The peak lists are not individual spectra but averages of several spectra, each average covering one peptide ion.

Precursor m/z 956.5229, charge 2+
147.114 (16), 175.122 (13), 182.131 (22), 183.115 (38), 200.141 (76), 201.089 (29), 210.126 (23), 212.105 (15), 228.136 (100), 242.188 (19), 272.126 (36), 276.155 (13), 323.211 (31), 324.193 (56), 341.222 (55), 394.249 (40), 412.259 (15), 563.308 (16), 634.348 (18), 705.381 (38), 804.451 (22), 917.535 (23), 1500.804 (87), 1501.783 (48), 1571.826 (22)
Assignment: QVIAPNGSEVLVAASTVEK [firm]
PTMs: none
Formula: C83H142N22O29
Share of listed intensity explained: 82%
Bond coverage: 10 of 18
From protein: Large ribosomal subunit protein uL18 (rplR, P0C018)
Order not shown by the fragments: Q1-V2, P5-V10, S15-V17
Interpreted peaks: [(147.114, "y_1+"), (200.141, "a_2+"), (210.126, "b_2-H2O+"), (212.105, "int PN"), (228.136, "b_2+"), (276.155, "y_2+"), (323.211, "b_3-H2O+"), (324.193, "b_3-NH3+"), (341.222, "b_3+"), (394.249, "b_4-H2O+"), (412.259, "b_4+"), (563.308, "y_5+"), (634.348, "y_6+"), (705.381, "y_7+"), (804.451, "y_8+"), (917.535, "y_9+"), (1500.804, "y_15+"), (1501.783, "y_15+ M+1"), (1571.826, "y_16+")]

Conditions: Organism(s): Escherichia coli. Fragmentation technique: HCD.